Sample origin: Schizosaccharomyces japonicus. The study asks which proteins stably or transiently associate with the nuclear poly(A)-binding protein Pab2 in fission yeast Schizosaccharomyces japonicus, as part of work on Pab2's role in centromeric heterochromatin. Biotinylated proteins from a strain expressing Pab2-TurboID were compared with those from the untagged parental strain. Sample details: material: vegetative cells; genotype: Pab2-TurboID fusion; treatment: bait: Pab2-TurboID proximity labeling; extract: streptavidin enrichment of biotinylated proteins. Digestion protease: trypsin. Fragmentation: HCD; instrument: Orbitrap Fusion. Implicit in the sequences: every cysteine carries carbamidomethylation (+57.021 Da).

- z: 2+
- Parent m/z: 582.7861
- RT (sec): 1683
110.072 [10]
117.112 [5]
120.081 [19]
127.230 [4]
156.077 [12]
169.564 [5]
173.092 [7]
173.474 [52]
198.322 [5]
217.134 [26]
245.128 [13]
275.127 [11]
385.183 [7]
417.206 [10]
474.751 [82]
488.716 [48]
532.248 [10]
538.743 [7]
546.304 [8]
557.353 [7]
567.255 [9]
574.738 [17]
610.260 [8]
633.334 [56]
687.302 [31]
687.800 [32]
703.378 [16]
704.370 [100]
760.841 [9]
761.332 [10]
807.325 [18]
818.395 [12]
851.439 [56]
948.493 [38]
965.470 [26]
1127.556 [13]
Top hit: TDPFASANVSR
Probability correct: 99%
PTMs: none
Protein match: Zinc finger protein Cps3 (cps3, B6JY76)
Species: Schizosaccharomyces japonicus
Measured neutral mass: 1163.558 Da
Stretches of unproven order: T1-D2, A7-R11
Labelled peaks: y5 (546.304) | y6 (633.334) | y7 (704.370) | y8 (851.439) | y9 (948.493) | y9^2 (474.751) | b5 (532.248) | y2-NH3 (245.128) | imm. F (120.081)